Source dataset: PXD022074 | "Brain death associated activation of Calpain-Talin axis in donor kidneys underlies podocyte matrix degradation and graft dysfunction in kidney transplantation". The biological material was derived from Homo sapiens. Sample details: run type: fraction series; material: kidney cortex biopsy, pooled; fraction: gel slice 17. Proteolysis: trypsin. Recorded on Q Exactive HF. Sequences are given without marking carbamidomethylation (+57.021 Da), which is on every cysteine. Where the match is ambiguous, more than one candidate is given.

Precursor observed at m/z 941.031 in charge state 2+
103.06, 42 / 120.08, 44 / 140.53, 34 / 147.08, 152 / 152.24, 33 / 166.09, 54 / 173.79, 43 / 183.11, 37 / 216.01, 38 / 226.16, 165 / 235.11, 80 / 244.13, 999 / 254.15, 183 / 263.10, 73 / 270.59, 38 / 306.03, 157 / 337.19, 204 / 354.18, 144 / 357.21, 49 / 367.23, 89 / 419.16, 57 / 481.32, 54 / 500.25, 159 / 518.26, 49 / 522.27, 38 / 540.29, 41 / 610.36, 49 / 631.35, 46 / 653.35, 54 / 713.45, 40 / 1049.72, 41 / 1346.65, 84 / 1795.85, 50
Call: [Delta:H(2)C(2)]-NITYLPAGQSVLLQLPQ (confidence 40%)
Observed mass: 1880.047 Da
Fragment assignments: 147.08 is y1+ | 226.16 is a2+ | 244.13 is y2+ | 254.15 is b2+ | 337.19 is b3-H2O+ | 354.18 is PAGQ internal | 357.21 is y3+ | 500.25 is b4-H2O+ | 518.26 is b4+ | 631.35 is b5+